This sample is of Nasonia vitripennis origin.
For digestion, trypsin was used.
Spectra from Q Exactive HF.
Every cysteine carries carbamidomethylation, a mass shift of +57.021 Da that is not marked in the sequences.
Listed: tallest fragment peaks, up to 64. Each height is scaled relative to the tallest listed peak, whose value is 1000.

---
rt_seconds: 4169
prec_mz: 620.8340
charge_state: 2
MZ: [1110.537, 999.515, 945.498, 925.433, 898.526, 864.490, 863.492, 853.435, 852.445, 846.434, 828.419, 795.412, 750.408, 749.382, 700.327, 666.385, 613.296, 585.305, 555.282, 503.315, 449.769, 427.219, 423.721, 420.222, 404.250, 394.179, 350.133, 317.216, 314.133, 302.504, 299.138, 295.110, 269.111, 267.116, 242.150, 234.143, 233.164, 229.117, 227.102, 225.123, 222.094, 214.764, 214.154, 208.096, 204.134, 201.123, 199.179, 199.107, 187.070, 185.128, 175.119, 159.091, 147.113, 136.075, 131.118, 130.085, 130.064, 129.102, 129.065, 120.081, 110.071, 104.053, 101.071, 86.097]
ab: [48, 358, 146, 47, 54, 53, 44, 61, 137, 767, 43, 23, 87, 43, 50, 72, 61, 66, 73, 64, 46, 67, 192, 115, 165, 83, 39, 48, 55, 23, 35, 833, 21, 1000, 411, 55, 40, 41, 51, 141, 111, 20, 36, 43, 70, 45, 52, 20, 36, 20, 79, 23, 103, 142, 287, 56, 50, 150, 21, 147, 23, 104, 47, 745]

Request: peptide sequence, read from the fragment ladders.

Precursor: m/z 620.8340; charge: 2+; neutral mass: 1239.653 Da.

y ions in order from the C-terminus, measured from water plus a proton (19.018):
y1 147.113: +128.095 = K
y2 204.134: +57.021 = G
y3 317.216: +113.082 = L/I
y4 404.250: +87.034 = S
y5 503.315: +99.065 = V
y6 666.385: +163.070 = Y
y? 852.445: +186.060 = a gap consistent with W, or A + D, or E + G
y? 999.515: +147.070 = F
The whole peptide (MH+) lies 241.15 above the last y ion, matching a gap consistent with L/I + Q

Partial sequence: {241.15}F{186.060}YVSLGK. Leu and Ile weigh the same, so both are written L.

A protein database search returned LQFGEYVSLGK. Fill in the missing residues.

Gap 241.15 -> LQ (241.143)
Gap 186.060 -> GE (186.064)
Peptide mass: 1239.650 Da (calculated).

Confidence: 0.99
Peaks accounted for: 86.097 imm L/I, 101.071 imm Q, 120.081 imm F, 129.102 y1-H2O+, 130.085 y1-NH3+, 136.075 imm Y, 147.113 y1+, 204.134 y2+, 214.154 a2+, 225.123 b2-NH3+, 242.150 b2+, 317.216 y3+, 350.133 int. GEY, 404.250 y4+, 503.315 y5+, 555.282 y10-H2O++, 666.385 y6+, 852.445 y8+, 999.515 y9+, 1110.537 y10-NH3+
Probable second peptide in the scan: MYVPESLWSK (2+, m/z 620.31): 234.143 y2+, 295.110 b2+, 394.179 b3+, 420.222 y3+, 749.382 y6+, 846.434 y7+, 945.498 y8+